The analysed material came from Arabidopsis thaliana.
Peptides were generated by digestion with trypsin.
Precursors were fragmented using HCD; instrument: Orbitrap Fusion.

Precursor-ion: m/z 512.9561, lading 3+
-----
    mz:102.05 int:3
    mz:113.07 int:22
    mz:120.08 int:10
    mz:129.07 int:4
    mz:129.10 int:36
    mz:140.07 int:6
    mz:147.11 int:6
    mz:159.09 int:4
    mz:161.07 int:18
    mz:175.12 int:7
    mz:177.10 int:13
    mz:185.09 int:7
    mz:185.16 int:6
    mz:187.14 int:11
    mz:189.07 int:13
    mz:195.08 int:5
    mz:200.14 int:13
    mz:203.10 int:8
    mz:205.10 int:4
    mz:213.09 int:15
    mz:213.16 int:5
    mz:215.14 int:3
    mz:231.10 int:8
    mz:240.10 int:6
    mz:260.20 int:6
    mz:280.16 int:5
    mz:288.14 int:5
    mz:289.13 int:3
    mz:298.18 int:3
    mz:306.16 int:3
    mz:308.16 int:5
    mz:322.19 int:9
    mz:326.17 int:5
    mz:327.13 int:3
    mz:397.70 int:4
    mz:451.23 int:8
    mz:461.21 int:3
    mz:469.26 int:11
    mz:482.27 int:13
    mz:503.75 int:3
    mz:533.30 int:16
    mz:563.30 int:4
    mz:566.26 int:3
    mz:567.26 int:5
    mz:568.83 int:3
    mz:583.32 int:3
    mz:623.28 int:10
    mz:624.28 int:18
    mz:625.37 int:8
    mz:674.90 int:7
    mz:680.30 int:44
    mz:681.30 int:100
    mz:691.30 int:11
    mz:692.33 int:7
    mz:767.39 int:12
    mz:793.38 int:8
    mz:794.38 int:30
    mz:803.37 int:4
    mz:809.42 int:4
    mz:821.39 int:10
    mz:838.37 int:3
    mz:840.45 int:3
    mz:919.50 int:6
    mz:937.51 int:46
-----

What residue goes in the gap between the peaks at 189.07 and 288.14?
The match is valine (V): gap 99.07, residue mass 99.07.

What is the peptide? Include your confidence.
GMVLAKPGSITPHTK
Confidence: secure

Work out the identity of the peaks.
- 129.10: y1-H2O
- 147.11: y1
- 161.07: a2
- 189.07: b2
- 288.14: b3
- 469.26: y9²⁺
- 482.27: y4
- 533.30: y10²⁺
- 568.83: y11²⁺
- 583.32: y5
- 625.37: y12²⁺
- 674.90: y13²⁺
- 840.45: y8
- 919.50: y9-H2O
- 937.51: y9
Probable second peptide in the scan: ETIGGDEFR, charge 2, m/z 512.24; its peaks: y1 175.12, b2 231.10, y2 322.19, y3 451.23, y4 566.26, y5 623.28, y6 680.30, y7 793.38